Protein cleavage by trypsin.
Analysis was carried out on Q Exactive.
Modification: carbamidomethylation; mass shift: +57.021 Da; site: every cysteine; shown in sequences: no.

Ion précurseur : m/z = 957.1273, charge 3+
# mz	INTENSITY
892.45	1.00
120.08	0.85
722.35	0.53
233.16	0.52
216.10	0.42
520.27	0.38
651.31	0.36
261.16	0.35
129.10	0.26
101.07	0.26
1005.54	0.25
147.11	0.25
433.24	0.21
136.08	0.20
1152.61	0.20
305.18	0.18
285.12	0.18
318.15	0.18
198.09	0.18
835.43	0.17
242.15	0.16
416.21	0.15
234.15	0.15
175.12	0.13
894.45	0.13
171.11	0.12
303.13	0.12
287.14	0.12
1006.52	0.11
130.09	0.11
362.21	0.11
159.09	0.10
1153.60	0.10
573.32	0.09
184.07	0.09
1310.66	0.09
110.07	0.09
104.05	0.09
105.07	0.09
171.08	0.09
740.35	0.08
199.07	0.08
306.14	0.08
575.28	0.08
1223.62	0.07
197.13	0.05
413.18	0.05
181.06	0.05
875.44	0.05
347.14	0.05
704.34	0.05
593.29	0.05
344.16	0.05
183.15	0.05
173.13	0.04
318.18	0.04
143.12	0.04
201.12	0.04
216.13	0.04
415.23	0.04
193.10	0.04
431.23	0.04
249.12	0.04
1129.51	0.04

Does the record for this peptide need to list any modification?
No, there is none to report.

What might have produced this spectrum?
LFTSGSFSSSQSQSQSAFIGLAMSQASK
Certainty: 99%

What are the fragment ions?
y9 892.45; F immonium 120.08; y7 722.35; a2 233.16; int. SQ 216.10; y5 520.27; y6 651.31; b2 261.16; y1-H2O 129.10; Q immonium 101.07; y10 1005.54; y1 147.11; y4 433.24; y11 1152.61; y3 305.18; int. SSQ-H2O 285.12; int. SQ-H2O 198.09; y8 835.43; int. GLA 242.15; y4-NH3 416.21; y2 234.15; int. IG 171.11; int. SSQ 303.13; int. QSA 287.14; y1-NH3 130.09; b3 362.21; y13 1310.66; M immonium 104.05; b7 740.35; int. SAF 306.14; b6-H2O 575.28; y12 1223.62; y9-NH3 875.44; int. MSQ 347.14; y7-H2O 704.34; b6 593.29; int. QSQ 344.16; int. FIG 318.18; int. IG-CO 143.12; y2-H2O 216.13; y4-H2O 415.23; b4-H2O 431.23; int. FT 249.12; b11 1129.51

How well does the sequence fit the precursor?
That is an error of 0.0 ppm, since the calculated m/z is 957.1273.

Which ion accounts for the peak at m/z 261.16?
mz=261.16; ion=b2; description=the first 2 residues (LF), charge 1+

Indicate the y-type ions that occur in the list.
y1, y2, y3, y4, y5, y6, y7, y8, y9, y10, y11, y12 and y13.